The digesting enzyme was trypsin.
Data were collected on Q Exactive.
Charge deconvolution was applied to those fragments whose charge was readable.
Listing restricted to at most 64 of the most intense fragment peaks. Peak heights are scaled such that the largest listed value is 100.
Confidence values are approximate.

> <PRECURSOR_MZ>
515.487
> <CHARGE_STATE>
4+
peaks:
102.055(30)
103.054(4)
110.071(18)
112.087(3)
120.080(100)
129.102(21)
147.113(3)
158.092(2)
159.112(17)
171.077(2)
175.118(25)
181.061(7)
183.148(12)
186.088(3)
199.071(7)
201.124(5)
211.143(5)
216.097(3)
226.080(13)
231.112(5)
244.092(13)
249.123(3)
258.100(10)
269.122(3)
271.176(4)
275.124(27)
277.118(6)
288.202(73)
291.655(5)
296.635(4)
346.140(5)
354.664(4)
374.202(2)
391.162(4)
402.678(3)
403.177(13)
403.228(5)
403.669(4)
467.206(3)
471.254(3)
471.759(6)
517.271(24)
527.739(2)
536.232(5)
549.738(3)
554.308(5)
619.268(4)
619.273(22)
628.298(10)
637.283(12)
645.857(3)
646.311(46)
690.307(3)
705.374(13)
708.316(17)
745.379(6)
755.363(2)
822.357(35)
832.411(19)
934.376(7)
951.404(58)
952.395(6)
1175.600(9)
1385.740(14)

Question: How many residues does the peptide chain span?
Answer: 17 amino acid residues.

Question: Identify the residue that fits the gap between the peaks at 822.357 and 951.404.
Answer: The interval measures 129.047 and matches glutamate (E), residue mass 129.043.

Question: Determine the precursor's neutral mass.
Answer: Applying (m/z − 1.00728) × 4 yields 2057.919 Da.

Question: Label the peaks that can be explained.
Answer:
* 102.055 = immonium E
* 110.071 = immonium H
* 112.087 = immonium R-17
* 120.080 = immonium F
* 158.092 = y1-17
* 175.118 = y1
* 186.088 = internal AN
* 216.097 = internal NT
* 226.080 = internal NE-18
* 244.092 = internal NE
* 249.123 = internal EF-28
* 271.176 = y2-17
* 275.124 = b2
* 277.118 = internal EF
* 288.202 = y2
* 354.664 = b6^2+
* 391.162 = internal NEF
* 402.678 = b7-18^2+
* 403.228 = y3
* 517.271 = y4
* 536.232 = b4
* 549.738 = b9^2+
* 619.273 = b5-18
* 628.298 = y5-18
* 637.283 = b5
* 646.311 = y5
* 690.307 = b6-18
* 708.316 = b6
* 745.379 = y6
* 822.357 = b7
* 832.411 = y7
* 934.376 = b8-17
* 951.404 = b8

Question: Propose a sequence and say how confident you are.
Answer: HHFNTANEFESVENDLR, 99%

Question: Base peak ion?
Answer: m/z 120.080 is immonium F: the immonium ion of phenylalanine.

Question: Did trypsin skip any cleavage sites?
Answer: It has none.

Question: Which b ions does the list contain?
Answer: b2, b4, b5, b6, b7, b8 and b9.